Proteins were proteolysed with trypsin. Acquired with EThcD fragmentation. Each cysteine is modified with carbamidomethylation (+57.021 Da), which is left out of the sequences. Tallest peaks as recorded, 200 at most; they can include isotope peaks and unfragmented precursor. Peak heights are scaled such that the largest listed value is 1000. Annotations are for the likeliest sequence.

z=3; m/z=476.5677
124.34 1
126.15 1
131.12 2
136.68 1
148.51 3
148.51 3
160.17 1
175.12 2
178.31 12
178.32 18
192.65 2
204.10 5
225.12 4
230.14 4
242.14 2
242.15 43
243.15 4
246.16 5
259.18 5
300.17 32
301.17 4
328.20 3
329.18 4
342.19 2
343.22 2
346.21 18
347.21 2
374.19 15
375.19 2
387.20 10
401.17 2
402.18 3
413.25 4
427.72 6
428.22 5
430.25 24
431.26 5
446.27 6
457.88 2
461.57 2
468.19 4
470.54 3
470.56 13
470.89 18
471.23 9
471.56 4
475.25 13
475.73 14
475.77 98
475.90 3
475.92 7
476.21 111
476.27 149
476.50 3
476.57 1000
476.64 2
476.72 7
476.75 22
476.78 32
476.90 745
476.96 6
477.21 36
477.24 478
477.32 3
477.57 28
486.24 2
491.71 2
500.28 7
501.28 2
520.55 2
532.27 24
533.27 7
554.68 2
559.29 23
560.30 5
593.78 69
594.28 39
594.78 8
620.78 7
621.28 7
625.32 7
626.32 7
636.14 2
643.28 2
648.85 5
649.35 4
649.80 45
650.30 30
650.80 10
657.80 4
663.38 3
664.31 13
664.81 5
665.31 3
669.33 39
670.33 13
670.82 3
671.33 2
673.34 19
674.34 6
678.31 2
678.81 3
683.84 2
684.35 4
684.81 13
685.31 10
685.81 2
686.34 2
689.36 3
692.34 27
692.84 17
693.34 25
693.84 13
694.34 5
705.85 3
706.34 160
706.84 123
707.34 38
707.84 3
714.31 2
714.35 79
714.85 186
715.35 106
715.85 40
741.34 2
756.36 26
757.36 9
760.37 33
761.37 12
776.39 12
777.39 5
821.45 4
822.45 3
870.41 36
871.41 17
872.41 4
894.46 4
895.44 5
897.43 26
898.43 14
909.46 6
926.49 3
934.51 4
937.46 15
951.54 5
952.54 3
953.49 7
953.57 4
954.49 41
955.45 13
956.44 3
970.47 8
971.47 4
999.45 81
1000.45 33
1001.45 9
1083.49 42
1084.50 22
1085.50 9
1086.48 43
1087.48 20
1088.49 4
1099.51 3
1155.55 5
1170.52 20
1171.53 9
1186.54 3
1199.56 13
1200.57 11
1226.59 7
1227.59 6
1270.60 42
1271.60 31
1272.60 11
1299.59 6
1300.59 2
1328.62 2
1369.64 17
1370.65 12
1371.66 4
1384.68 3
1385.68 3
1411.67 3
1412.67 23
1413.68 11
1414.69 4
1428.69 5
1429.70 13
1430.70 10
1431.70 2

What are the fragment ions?
175.12: y1+, 246.16: y2+, 446.27: y4+, 689.36: y6+, 776.39: y7+, 970.47: y9+, 1099.51: y10+, 1186.54: y11+, 593.78: y11++, 657.80: y12++, 230.14: z2+, 343.22: z3+, 430.25: z4+, 559.29: z5+, 673.34: z6+, 760.37: z7+, 897.43: z8+, 1083.49: z10+, 1170.52: z11+, 649.80: z12++, 242.15: b2+, 329.18: b3+, 491.71: b9++, 131.12: c1+, 259.18: c2+, 346.21: c3+, 532.27: c5+, 669.33: c6+, 756.36: c7+, 870.41: c8+, 999.45: c9+, 1086.48: c10+, 1199.56: c11+, 1270.60: c12+, 895.44: y8-H2O+, 674.34: z6+H+, 761.37: z7+H+, 898.43: z8+H+, 1084.50: z10+H+, 1171.53: z11+H+, 1299.59: z12+H+, 225.12: b2-NH3+, 470.56: precursor-H2O+++, 470.89: precursor-NH3+++, 476.57: precursor+++, 714.35: precursor++, 243.15: b2+ isotope, 347.21: c3+ isotope, 431.26: z4+ isotope, 471.23: precursor-NH3+++ isotope, 471.56: precursor-NH3+++ 2nd isotope, 533.27: c5+ isotope, 560.30: z5+ isotope, 594.28: y11++ isotope, 594.78: y11++ 2nd isotope, 650.30: z12++ isotope, 650.80: z12++ 2nd isotope, 670.33: c6+ isotope, 671.33: c6+ 2nd isotope, 757.36: c7+ isotope, 777.39: y7+ isotope, 871.41: c8+ isotope, 872.41: c8+ 2nd isotope, 971.47: y9+ isotope, 1000.45: c9+ isotope, 1001.45: c9+ 2nd isotope, 1085.50: z10+H+ isotope, 1087.48: c10+ isotope, 1088.49: c10+ 2nd isotope, 1200.57: c11+ isotope, 1271.60: c12+ isotope, 1272.60: c12+ 2nd isotope, 1300.59: z12+H+ isotope

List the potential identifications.
LQSEGHSNESLAR (confidence 99%)